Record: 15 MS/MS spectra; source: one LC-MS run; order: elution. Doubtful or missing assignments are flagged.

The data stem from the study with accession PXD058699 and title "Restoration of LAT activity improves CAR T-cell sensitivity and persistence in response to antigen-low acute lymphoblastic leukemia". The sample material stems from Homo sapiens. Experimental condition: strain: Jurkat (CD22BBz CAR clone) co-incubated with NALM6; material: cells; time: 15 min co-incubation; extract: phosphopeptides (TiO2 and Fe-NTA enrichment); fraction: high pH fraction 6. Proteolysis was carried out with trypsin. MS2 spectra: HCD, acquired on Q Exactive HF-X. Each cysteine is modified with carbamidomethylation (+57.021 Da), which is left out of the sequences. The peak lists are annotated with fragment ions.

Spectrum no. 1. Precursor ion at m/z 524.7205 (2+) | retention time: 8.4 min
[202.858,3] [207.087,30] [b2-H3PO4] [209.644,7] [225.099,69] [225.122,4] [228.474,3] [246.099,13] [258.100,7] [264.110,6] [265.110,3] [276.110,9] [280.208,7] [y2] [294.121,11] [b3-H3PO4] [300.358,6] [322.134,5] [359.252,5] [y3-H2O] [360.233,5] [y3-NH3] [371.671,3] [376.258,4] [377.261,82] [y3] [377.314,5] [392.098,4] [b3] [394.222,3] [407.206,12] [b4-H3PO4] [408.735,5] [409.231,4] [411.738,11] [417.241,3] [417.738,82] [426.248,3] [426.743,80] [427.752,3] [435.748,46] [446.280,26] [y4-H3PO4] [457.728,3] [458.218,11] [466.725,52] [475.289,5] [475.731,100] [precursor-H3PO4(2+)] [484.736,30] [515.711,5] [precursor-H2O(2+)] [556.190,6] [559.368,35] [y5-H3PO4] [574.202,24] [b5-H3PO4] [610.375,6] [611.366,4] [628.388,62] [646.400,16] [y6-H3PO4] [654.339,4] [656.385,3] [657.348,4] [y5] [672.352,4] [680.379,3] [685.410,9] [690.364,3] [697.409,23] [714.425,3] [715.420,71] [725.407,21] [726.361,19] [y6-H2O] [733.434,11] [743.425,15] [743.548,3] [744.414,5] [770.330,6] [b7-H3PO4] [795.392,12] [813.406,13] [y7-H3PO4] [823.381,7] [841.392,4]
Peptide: HS[Phospho]SIS[Phospho]PVR[Label:13C(6)] 55% or HSS[Phospho]IS[Phospho]PVR[Label:13C(6)] 40%
The peaks do not settle the modification site.

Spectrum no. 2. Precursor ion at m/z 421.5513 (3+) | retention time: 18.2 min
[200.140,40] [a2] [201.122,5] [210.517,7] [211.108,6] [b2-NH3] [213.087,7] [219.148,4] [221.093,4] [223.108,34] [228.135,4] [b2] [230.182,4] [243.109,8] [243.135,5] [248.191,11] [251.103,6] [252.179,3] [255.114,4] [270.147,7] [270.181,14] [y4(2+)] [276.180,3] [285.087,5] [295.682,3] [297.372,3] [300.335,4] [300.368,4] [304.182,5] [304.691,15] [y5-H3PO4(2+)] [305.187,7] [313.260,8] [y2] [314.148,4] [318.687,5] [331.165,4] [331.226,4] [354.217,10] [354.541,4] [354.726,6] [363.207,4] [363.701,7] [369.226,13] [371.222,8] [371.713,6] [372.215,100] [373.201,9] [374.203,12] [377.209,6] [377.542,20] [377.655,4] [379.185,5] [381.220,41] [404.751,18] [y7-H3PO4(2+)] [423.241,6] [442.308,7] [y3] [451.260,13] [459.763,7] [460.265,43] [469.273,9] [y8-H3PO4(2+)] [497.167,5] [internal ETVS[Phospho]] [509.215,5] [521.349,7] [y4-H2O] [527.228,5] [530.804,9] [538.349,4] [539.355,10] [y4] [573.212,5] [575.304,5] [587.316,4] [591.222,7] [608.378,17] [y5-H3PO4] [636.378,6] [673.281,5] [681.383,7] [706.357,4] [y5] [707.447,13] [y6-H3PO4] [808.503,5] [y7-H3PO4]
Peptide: NLETVS[Phospho]PER[Label:13C(6)]K[Label:2H(4)] 99%
Molecular formula: C43[13C]6H82[2H]4N15O21P
Calculated monoisotopic mass: 1261.6313 Da
Cleavages seen: 5 of 9

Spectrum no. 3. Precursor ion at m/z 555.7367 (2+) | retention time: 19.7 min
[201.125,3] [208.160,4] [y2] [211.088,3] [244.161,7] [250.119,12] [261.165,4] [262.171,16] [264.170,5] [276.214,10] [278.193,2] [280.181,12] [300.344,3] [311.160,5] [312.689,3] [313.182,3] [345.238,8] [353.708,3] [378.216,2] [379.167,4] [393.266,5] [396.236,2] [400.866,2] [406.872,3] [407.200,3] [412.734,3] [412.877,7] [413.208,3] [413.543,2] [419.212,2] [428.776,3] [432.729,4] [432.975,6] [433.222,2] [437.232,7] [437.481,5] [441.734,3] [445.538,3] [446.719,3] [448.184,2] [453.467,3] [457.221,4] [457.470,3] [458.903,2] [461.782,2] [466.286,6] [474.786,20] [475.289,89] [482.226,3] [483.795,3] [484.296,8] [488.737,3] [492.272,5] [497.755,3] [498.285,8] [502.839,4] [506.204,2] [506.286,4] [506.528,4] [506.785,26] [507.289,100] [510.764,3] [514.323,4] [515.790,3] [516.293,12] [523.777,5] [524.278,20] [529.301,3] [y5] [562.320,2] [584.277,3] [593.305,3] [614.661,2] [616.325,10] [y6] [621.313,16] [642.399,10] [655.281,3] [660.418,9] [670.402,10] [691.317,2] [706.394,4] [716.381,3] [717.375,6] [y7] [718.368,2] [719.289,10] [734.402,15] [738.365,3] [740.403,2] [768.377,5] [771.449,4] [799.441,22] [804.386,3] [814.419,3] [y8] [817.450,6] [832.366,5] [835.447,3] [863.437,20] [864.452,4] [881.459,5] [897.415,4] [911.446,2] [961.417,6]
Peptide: ES[Phospho]PTSSSFGK[Label:2H(4)] 50% or other 50%

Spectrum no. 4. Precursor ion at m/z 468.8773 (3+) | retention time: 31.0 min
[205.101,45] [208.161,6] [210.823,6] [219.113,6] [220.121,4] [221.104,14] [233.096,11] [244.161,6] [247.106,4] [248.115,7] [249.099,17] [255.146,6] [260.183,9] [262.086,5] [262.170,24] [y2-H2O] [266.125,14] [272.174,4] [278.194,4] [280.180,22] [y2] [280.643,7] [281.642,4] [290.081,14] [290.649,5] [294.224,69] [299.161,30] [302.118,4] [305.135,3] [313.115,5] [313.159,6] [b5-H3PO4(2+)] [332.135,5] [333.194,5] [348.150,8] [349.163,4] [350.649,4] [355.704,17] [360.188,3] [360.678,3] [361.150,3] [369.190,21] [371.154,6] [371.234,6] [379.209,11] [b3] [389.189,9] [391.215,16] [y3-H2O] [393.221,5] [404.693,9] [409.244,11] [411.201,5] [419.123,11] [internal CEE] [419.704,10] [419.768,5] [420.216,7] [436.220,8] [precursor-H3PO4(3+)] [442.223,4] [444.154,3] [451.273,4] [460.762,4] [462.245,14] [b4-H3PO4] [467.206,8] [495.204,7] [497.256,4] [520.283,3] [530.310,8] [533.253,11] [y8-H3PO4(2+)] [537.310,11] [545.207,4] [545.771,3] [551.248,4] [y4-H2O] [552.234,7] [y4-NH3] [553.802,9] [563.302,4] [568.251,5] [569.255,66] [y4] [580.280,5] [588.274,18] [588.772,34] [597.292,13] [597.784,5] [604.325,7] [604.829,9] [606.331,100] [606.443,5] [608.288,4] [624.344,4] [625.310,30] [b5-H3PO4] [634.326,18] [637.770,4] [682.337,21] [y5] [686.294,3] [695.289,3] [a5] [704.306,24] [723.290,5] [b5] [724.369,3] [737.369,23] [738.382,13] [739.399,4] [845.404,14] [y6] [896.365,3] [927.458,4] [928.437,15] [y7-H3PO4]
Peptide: LQHT[Phospho]YLCEEK[Label:2H(4)] 99%
Molecular formula: C57H86[2H]4N15O22PS
Calculated monoisotopic mass: 1403.6094 Da
Cleavages seen: 5 of 9

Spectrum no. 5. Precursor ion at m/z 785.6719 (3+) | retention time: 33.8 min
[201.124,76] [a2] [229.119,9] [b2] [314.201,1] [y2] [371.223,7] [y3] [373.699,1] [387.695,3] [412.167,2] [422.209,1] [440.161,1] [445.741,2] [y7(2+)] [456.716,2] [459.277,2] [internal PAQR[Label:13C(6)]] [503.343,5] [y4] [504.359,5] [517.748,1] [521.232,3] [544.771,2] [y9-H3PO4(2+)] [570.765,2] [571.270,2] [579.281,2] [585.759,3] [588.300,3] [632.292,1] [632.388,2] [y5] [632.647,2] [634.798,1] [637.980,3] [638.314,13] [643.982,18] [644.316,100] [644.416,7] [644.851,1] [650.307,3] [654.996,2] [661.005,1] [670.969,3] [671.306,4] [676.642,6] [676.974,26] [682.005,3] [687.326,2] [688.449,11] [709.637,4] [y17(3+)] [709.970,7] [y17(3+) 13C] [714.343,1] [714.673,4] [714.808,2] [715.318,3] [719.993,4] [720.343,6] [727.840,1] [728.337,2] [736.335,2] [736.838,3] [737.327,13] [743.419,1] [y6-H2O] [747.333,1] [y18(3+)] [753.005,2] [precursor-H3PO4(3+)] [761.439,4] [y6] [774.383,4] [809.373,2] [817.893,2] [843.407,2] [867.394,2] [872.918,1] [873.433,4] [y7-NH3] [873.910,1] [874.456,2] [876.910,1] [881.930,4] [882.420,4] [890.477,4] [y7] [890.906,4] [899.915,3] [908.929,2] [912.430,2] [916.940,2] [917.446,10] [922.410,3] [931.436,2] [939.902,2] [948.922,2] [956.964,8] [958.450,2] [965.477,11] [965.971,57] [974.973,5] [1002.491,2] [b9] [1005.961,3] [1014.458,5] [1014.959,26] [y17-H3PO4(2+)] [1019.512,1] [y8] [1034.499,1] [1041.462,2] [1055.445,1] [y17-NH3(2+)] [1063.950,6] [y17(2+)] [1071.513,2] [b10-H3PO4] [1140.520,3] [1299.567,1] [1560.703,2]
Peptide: DLPAQR[Label:13C(6)]GEES[Phospho]S[Phospho]EEEEK[Label:2H(4)]GYK[Label:2H(4)] 99%
Molecular formula: C84[13C]6H135[2H]8N25O44P2
Calculated monoisotopic mass: 2353.9899 Da
Cleavages seen: 10 of 18

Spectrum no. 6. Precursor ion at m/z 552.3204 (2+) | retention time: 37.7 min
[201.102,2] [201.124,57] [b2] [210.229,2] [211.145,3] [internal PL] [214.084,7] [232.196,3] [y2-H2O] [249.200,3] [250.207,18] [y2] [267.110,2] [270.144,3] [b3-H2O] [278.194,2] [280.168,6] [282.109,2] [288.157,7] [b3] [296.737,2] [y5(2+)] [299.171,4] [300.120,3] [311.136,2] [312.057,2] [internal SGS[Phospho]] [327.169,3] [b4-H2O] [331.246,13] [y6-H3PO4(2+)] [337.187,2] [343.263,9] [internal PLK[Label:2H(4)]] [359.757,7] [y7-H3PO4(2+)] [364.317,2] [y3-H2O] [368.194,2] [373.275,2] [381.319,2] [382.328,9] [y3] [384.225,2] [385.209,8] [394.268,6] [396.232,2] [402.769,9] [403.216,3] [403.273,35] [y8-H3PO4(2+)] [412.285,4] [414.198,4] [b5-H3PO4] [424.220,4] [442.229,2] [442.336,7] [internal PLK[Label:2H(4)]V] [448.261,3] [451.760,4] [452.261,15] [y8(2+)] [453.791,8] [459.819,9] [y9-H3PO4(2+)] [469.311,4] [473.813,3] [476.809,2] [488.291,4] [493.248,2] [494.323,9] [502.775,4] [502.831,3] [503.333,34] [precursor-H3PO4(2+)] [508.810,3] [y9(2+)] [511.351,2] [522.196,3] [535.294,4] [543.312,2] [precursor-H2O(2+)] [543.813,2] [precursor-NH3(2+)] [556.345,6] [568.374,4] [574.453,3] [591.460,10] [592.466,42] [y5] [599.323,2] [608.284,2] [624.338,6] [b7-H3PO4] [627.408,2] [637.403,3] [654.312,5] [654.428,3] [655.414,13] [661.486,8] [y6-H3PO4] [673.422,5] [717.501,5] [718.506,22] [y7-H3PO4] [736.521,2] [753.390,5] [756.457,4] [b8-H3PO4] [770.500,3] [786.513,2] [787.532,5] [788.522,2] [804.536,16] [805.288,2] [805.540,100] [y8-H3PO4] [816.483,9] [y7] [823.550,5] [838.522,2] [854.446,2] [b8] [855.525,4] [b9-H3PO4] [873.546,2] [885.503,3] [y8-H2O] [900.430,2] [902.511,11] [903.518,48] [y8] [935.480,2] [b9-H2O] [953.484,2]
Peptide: SLSGS[Phospho]PLK[Label:2H(4)]VK[Label:2H(4)] 99%
Molecular formula: C45H75[2H]8N12O17P
Calculated monoisotopic mass: 1102.6239 Da
Cleavages seen: 6 of 9

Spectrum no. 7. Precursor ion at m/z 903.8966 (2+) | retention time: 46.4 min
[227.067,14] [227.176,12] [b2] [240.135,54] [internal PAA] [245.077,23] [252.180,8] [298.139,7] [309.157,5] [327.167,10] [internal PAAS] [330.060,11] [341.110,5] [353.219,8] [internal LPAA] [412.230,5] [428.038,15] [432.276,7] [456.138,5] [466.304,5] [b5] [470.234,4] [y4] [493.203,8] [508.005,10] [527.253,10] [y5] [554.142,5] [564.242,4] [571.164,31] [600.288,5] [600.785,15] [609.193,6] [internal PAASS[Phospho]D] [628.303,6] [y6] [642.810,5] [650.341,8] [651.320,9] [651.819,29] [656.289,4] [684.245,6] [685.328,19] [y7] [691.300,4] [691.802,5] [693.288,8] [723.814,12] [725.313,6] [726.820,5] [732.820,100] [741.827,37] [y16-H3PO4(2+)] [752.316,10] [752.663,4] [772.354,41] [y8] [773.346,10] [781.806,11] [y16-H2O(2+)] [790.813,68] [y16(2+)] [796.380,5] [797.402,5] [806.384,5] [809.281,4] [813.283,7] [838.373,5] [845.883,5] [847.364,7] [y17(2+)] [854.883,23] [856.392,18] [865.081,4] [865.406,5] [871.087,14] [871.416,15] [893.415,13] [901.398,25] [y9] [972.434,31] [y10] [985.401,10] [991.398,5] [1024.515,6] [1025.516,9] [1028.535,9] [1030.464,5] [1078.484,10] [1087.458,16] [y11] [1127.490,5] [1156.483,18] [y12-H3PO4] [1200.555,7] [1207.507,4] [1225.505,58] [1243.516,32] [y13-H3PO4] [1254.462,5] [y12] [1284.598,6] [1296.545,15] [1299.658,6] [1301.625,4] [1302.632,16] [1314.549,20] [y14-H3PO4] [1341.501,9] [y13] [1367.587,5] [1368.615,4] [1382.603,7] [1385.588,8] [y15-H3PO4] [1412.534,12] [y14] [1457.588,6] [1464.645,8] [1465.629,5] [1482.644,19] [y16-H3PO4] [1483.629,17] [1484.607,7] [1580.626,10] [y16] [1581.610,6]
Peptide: LLPAASS[Phospho]DAESGTGSSDR[Label:13C(6)] 98%
Molecular formula: C62[13C]6H114N21O34P
Calculated monoisotopic mass: 1805.7776 Da
Cleavages seen: 13 of 17

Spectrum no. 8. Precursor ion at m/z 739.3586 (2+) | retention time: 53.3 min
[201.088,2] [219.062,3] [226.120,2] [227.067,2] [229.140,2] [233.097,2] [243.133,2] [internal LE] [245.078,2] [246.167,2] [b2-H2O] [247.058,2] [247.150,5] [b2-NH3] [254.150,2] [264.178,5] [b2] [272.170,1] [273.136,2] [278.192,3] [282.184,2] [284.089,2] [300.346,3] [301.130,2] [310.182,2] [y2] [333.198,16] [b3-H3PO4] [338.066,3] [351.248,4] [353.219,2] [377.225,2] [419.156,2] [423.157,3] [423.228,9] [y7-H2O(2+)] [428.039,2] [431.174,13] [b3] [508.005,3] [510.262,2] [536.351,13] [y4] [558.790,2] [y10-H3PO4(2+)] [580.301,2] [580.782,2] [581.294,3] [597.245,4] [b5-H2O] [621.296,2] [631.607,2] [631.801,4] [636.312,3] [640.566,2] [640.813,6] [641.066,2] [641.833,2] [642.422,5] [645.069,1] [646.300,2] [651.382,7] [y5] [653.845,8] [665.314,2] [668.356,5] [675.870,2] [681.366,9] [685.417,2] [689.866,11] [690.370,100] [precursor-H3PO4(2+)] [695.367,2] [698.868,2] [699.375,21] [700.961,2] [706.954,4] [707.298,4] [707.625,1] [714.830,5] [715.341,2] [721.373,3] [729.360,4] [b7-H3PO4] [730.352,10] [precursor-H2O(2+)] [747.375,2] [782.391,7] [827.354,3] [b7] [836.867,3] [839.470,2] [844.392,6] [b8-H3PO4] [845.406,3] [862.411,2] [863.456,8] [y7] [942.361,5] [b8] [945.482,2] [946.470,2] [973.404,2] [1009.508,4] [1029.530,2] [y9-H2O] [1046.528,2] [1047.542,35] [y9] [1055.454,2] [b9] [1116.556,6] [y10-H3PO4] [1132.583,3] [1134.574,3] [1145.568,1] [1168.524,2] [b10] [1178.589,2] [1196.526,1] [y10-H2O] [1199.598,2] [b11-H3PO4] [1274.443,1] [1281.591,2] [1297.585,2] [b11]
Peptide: TR[Label:13C(6)]S[Phospho]PSPDDILER[Label:13C(6)] 99%
Molecular formula: C45[13C]12H97N18O25P
Calculated monoisotopic mass: 1476.7012 Da
Cleavages seen: 8 of 11

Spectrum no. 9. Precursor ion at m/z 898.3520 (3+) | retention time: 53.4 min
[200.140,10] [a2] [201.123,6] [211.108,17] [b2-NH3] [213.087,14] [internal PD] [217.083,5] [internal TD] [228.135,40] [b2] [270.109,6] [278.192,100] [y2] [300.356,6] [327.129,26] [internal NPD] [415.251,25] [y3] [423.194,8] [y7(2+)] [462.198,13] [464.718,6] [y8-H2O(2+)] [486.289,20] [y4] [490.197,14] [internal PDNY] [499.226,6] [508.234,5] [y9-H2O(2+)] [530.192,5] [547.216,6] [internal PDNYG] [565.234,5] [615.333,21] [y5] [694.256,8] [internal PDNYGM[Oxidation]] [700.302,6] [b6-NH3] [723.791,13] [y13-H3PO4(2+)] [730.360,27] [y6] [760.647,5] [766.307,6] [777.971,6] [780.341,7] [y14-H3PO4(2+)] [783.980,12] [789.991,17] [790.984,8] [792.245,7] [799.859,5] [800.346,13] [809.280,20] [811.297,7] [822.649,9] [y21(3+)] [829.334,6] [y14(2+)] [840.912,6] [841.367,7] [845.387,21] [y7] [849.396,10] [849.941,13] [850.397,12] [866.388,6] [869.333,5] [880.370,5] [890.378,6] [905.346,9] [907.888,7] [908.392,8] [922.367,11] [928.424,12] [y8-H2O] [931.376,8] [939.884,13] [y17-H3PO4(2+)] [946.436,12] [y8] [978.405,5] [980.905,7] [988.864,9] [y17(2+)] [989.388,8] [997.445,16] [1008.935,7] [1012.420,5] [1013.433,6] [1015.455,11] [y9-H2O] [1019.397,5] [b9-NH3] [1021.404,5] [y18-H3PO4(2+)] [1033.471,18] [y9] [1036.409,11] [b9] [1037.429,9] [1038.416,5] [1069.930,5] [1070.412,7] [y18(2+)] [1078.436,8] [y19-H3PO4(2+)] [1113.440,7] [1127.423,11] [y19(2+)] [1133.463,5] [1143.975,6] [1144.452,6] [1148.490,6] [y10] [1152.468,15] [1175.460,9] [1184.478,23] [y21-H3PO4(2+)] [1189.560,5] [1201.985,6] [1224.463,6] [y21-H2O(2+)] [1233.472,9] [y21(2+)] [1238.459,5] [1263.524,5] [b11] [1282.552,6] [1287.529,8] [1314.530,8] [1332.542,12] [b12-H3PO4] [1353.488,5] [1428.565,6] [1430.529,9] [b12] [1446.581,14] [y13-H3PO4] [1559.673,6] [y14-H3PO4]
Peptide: INPDNYGM[Oxidation]DLNS[Phospho]DDSTDDEAHPR[Label:13C(6)] 90% or INPDNYGM[Oxidation]DLNSDDS[Phospho]TDDEAHPR[Label:13C(6)] 5%
The peaks do not settle the modification site.
Molecular formula: C98[13C]6H156N31O49PS
Calculated monoisotopic mass: 2692.0328 Da
Cleavages seen: 16 of 22

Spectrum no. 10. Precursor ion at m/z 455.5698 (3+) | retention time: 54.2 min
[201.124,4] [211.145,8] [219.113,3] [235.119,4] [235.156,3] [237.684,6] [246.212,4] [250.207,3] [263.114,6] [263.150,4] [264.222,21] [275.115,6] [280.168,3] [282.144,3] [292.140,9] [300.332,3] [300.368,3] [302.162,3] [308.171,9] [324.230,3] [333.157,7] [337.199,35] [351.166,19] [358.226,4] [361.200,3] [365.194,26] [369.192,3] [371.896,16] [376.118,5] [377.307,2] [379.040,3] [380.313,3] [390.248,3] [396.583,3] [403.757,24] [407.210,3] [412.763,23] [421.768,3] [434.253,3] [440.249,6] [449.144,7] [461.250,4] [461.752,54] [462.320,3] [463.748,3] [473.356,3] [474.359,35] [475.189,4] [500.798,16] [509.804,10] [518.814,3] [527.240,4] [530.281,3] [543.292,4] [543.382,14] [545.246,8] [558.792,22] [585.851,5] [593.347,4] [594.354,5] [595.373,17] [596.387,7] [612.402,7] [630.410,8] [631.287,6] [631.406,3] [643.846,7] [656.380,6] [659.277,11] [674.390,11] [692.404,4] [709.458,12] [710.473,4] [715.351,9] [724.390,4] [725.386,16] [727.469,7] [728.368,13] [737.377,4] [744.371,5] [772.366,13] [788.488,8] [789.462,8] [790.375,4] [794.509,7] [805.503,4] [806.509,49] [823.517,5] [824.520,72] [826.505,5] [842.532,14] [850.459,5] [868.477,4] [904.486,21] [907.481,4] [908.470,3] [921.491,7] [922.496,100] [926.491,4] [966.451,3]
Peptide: unidentified

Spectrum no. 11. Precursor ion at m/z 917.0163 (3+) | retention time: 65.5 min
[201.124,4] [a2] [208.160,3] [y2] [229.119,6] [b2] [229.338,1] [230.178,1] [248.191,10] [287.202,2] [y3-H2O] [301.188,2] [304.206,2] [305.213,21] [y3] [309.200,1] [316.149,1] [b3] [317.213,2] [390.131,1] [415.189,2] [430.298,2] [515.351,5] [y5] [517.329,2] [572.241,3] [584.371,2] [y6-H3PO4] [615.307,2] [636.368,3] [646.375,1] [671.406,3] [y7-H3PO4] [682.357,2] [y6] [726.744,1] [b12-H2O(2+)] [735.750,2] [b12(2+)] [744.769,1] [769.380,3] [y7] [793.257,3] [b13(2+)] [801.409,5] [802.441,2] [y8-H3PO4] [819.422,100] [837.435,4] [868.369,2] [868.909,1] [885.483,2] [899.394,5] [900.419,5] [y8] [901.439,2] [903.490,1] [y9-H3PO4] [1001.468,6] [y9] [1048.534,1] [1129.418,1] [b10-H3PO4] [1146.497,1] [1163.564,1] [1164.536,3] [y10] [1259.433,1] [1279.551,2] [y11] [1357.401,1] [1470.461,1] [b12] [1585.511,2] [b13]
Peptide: LDSS[Phospho]EM[Oxidation]DHSENEDYTMSS[Phospho]PLPGK[Label:2H(4)] 50% or LDSSEM[Oxidation]DHS[Phospho]ENEDYTMSS[Phospho]PLPGK[Label:2H(4)] 35% or LDS[Phospho]SEM[Oxidation]DHSENEDYTMSS[Phospho]PLPGK[Label:2H(4)] 10%
The peaks do not settle the modification site.

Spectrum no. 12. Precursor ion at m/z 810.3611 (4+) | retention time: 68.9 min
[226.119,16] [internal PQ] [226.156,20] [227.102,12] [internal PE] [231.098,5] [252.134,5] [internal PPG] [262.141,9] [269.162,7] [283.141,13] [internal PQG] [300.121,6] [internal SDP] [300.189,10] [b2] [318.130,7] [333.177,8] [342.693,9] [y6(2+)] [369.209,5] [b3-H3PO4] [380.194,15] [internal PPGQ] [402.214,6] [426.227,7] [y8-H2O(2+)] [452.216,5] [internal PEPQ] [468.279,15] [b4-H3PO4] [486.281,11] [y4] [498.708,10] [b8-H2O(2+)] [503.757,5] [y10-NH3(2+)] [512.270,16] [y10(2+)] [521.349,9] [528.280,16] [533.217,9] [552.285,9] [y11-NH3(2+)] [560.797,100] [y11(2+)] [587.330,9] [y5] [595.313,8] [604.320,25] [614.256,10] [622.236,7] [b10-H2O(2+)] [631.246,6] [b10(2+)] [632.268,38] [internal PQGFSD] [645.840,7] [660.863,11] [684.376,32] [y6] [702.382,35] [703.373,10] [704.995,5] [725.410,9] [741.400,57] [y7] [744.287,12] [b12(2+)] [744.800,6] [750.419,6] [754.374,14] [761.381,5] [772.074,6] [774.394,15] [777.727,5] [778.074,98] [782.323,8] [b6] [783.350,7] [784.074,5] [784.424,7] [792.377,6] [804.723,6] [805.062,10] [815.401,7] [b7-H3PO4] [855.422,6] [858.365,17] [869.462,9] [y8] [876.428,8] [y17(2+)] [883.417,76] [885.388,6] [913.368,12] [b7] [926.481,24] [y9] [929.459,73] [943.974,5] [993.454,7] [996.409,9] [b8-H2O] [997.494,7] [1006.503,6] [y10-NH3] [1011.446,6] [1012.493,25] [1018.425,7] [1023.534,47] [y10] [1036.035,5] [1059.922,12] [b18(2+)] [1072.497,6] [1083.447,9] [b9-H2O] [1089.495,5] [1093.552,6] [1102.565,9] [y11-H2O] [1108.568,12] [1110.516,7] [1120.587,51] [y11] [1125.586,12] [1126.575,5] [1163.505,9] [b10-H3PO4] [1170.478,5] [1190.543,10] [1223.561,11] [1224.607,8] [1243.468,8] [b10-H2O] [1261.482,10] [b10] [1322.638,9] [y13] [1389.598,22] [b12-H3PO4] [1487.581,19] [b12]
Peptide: R[Label:13C(6)]HS[Phospho]VSEMTSCPEPQGFSDPPGQGPTGTFR[Label:13C(6)] 80% or R[Label:13C(6)]HSVS[Phospho]EMTSCPEPQGFSDPPGQGPTGTFR[Label:13C(6)] 15%
The peaks do not settle the modification site.

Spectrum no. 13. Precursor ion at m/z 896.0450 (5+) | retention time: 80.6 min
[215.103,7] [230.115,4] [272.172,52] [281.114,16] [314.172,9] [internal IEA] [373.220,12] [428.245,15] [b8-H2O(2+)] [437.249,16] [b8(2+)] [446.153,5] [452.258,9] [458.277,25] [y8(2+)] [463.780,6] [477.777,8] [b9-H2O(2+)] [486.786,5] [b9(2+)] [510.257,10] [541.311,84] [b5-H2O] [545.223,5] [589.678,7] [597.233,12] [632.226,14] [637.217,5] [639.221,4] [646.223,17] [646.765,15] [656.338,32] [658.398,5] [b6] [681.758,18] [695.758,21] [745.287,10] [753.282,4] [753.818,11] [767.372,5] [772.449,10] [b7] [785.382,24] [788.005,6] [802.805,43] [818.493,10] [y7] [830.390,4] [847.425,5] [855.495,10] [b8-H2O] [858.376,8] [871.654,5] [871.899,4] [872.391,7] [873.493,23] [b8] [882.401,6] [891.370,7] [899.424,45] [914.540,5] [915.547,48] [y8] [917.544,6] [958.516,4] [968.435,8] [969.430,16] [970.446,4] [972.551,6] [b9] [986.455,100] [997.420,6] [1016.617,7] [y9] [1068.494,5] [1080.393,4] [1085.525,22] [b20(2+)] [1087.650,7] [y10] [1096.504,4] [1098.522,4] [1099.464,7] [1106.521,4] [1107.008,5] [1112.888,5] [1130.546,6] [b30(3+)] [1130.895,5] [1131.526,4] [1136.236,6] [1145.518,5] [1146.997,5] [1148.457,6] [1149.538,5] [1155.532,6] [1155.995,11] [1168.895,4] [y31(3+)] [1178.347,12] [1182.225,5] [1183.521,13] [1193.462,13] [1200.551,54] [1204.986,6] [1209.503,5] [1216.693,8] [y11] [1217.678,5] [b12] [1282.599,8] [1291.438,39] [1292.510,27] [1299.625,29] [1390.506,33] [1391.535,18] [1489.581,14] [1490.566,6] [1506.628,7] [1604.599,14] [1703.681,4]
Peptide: AVR[Label:13C(6)]PEVNTVASSDEVCDGDR[Label:13C(6)]EK[Label:2H(4)]EEPPS[Phospho]PIEATPPQSLLEK[Label:2H(4)] 65% or AVR[Label:13C(6)]PEVNTVAS[Phospho]SDEVCDGDR[Label:13C(6)]EK[Label:2H(4)]EEPPSPIEATPPQSLLEK[Label:2H(4)] 10% or AVR[Label:13C(6)]PEVNTVASS[Phospho]DEVCDGDR[Label:13C(6)]EK[Label:2H(4)]EEPPSPIEATPPQSLLEK[Label:2H(4)] 5% or other 20%
The peaks do not settle the modification site.

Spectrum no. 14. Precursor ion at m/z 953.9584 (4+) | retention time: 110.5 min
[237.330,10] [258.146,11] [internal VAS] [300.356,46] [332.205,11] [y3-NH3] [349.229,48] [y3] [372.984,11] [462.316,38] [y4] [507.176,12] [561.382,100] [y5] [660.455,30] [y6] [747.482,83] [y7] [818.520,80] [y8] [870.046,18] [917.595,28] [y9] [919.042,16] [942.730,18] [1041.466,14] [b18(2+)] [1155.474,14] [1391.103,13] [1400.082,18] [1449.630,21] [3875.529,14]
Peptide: SENNS[Phospho]SNSDIVHVEK[Label:2H(4)]EEVPEGMEEAAVASVVLPAR[Label:13C(6)] 15% or SENNSS[Phospho]NSDIVHVEK[Label:2H(4)]EEVPEGMEEAAVASVVLPAR[Label:13C(6)] 15% or SENNSSNS[Phospho]DIVHVEK[Label:2H(4)]EEVPEGMEEAAVASVVLPAR[Label:13C(6)] 15% or S[Phospho]ENNSSNSDIVHVEK[Label:2H(4)]EEVPEGMEEAAVASVVLPAR[Label:13C(6)] 15% or other 40%
The peaks do not settle the modification site.

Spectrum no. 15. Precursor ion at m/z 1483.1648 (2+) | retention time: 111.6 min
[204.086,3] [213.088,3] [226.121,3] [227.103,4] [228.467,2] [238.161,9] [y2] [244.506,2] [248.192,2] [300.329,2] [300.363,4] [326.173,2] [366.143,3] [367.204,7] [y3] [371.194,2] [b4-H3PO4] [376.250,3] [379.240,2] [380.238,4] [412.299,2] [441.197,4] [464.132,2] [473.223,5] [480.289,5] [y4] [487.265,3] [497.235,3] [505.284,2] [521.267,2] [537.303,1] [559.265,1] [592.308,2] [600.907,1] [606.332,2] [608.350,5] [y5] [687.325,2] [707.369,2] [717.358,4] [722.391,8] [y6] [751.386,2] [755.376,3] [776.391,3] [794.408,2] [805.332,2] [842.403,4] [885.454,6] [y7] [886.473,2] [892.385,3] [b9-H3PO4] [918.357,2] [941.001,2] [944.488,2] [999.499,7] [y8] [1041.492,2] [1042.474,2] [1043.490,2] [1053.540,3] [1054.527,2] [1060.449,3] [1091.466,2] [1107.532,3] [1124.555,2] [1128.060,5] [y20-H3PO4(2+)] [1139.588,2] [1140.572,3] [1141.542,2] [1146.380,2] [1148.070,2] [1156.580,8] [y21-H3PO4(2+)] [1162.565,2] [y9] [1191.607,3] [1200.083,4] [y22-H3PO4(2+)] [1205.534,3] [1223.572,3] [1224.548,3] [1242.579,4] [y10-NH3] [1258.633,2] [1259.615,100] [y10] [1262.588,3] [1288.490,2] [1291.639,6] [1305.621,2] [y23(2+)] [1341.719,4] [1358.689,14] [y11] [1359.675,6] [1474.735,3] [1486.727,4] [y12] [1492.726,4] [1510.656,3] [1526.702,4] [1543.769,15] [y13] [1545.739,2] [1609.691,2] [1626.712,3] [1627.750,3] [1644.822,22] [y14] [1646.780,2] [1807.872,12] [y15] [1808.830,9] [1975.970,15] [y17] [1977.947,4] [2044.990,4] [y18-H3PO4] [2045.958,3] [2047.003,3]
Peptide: TS[Phospho]SISGPLS[Phospho]PAYTGQVPYNYNQLEGR[Label:13C(6)] 30% or TSS[Phospho]ISGPLS[Phospho]PAYTGQVPYNYNQLEGR[Label:13C(6)] 25% or T[Phospho]SSISGPLS[Phospho]PAYTGQVPYNYNQLEGR[Label:13C(6)] 20% or TSSIS[Phospho]GPLS[Phospho]PAYTGQVPYNYNQLEGR[Label:13C(6)] 20%
The peaks do not settle the modification site.